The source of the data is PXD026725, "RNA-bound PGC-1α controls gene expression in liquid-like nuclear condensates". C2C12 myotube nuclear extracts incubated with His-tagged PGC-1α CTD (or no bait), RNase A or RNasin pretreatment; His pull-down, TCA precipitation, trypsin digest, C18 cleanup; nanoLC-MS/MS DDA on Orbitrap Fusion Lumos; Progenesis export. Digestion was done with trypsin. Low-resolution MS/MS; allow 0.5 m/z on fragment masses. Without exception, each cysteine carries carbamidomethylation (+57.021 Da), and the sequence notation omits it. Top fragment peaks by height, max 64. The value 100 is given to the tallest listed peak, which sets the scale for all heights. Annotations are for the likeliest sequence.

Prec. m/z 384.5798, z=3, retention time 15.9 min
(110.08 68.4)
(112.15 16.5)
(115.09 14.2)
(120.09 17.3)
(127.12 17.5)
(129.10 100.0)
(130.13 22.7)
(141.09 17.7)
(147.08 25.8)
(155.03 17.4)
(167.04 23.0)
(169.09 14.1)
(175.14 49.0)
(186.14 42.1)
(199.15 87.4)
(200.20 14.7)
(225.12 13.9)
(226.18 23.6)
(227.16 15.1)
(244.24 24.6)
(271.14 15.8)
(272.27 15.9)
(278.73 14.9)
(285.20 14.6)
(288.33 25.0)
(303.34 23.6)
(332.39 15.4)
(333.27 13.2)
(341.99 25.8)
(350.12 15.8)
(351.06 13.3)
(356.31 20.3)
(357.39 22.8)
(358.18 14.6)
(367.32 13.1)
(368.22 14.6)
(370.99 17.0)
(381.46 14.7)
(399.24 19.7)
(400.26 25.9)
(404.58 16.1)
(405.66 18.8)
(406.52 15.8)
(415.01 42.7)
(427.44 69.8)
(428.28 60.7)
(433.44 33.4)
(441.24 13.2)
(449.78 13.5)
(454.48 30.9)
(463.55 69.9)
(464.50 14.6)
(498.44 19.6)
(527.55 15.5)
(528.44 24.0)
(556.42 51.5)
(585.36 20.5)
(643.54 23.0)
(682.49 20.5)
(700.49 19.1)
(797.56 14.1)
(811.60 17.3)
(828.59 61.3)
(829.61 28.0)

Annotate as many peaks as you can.
mz,ion
129.10,y1-H2O
147.08,y1
199.15,a2
226.18,y2-H2O
244.24,y2
415.01,y7²⁺
463.55,y8²⁺
528.44,y4
643.54,y5
828.59,y7
829.61,y7 13C

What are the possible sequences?
* LLPGKDRKPK - 99%

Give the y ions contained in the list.
y1, y2, y4, y5, y7 and y8.

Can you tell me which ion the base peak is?
The ion at m/z 129.10 is y1-H2O, corresponding to the last residue (K), charge 1+ after loss of water.

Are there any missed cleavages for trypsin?
Missed after K5 and R7; count 2.

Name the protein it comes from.
Nuclear speckle splicing regulatory protein 1 (Nsrp1, Q5NCR9), residues 92 to 101.